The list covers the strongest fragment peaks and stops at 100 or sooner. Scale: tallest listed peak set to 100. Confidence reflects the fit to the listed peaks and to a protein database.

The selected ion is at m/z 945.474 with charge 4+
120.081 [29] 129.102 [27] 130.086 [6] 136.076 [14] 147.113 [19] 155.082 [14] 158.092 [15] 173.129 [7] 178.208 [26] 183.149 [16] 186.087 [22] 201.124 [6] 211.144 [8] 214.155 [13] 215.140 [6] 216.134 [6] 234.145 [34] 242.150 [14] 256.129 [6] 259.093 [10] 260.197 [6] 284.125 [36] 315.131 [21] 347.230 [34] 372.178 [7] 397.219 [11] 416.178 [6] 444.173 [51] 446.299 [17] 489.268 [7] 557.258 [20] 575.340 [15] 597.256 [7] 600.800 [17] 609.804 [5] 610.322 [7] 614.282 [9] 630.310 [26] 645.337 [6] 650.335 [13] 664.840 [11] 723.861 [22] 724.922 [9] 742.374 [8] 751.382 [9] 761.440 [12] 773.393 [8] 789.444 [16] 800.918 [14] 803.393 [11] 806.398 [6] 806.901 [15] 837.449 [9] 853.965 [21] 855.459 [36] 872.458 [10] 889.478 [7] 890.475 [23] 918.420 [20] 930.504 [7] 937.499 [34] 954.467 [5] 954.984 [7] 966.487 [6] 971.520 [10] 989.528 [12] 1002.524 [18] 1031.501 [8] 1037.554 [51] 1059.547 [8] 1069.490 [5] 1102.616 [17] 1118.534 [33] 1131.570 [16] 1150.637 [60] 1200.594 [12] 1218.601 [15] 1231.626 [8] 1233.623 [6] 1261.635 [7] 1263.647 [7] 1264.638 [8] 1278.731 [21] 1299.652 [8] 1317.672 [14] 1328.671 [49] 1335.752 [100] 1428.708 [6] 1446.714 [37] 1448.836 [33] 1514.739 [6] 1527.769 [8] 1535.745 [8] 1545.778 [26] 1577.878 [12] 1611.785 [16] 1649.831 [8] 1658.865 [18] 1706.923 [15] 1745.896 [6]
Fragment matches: {"147.113": "y1", "260.197": "y2", "489.268": "y4", "803.393": "y7", "918.420": "y8", "1031.501": "y9", "1118.534": "y10", "1231.626": "y11", "1328.671": "y12", "664.840": "y12^2", "1514.739": "y14", "1611.785": "y15", "806.398": "y15^2", "630.310": "b6", "855.459": "b8", "751.382": "b14^2", "800.918": "b15^2", "954.467": "b18^2", "1545.778": "b29^2", "129.102": "y1-18", "130.086": "y1-17", "837.449": "b8-18", "966.487": "b9-18", "742.374": "b14-18^2", "1745.896": "b16-18", "284.125": "internal PGE", "315.131": "internal NAE", "120.081": "immonium F", "136.076": "immonium Y", "954.984": "b18^2 iso1"}
Best match: DGSKELPKESVM(ox)LAVYGSLFPGEPISIDNAENDLK (confident, 99%)
Mods: oxidation on M12
Explained intensity: 30%
Cleavages seen: 17 of 34
Observed mass: 3777.867 Da
Residues the ladder does not order: D1-L6, P7-K8, E9-A14, Y16-S18, L19-F20, G22-E23, A30-E31, N32-D33

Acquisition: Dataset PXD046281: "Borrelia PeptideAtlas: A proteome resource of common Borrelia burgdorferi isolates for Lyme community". The sample was prepared from Borreliella burgdorferi. Sample conditions: run type: fraction series; strain: B31-5A4; extract: total proteome, high pH reversed-phase fractionation; fraction: fraction 5.